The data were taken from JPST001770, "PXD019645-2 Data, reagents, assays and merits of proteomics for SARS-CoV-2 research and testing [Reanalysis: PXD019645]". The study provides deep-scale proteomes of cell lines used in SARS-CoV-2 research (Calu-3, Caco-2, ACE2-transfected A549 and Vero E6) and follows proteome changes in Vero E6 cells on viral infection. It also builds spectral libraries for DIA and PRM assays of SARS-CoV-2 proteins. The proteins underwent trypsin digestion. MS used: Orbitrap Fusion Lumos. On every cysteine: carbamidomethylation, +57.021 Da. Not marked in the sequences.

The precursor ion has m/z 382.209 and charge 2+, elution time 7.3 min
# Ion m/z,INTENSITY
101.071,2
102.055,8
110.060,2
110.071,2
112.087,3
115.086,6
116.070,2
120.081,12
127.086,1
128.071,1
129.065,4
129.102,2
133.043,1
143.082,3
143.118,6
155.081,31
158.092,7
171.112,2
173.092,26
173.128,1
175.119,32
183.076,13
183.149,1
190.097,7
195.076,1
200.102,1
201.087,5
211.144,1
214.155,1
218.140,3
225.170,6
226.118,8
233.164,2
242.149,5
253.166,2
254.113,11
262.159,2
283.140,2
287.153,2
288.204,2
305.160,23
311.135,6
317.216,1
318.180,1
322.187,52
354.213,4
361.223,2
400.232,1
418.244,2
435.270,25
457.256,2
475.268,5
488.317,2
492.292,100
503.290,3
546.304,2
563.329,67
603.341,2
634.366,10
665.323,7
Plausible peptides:
1. EAAGLFR (confidence 99%)
Calculated monoisotopic mass: 762.4024 Da
Bond coverage: 6 of 6
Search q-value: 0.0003
Observed mass: 762.403 Da
Explained peaks:
| m/z | ion |
|---|---|
| 175.12 | y1 |
| 322.19 | y2 |
| 435.27 | y3 |
| 492.29 | y4 |
| 563.33 | y5 |
| 634.37 | y6 |
| 201.09 | b2 |
| 158.09 | y1-NH3 |
| 305.16 | y2-NH3 |
| 418.24 | y3-NH3 |
| 475.27 | y4-NH3 |
| 546.30 | y5-NH3 |
| 183.08 | b2-H2O |
| 254.11 | b3-H2O |
| 311.14 | b4-H2O |
| 102.06 | a1 |
| 173.09 | a2 |
| 101.07 | AG-CO internal |
| 115.09 | AA-CO internal |
| 129.07 | AG internal |
| 143.08 | AA internal |
| 143.12 | GL-CO internal |
| 171.11 | GL internal |
| 200.10 | AAG internal |
| 242.15 | AGL internal |
| 318.18 | GLF internal |
| 112.09 | Imm-R-NH3 |
| 120.08 | Imm-F |